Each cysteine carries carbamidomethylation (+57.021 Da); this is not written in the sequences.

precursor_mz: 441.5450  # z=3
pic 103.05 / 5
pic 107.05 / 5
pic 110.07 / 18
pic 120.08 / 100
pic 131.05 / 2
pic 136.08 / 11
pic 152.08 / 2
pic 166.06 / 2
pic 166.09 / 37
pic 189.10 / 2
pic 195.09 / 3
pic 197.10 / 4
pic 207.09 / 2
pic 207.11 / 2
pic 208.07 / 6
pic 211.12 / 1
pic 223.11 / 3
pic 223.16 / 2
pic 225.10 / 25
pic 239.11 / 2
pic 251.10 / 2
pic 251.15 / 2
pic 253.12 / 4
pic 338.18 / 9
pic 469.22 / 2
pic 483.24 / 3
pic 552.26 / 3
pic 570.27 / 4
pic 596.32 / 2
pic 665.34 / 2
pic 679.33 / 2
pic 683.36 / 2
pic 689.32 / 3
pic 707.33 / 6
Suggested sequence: SHLMTHISYSF
Probability: 0.99
Mods: none; Theoretical neutral mass: 1321.6125 Da; Precursor mass error: +0.5 ppm; Share of listed intensity explained: 88%; Bonds covered: 7 of 10; Measured neutral mass: 1321.613 Da
Annotated peaks:
ion	m/z
H immonium	110.07
F immonium	120.08
Y immonium	136.08
y1	166.09
a2	197.10
b2-H2O	207.09
int. TH-CO	211.12
int. SY-CO	223.11
int. HL-CO	223.16
b2	225.10
int. TH	239.11
int. SY	251.10
int. HL	251.15
y2	253.12
b3	338.18
b4	469.22
int. HLMT	483.24
b5-H2O	552.26
b5	570.27
a6	679.33
b6-H2O	689.32
b6	707.33

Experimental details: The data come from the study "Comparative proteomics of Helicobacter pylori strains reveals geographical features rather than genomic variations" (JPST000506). Conditions of this sample: organism: Helicobacter pylori. Proteins were cut into peptides with trypsin.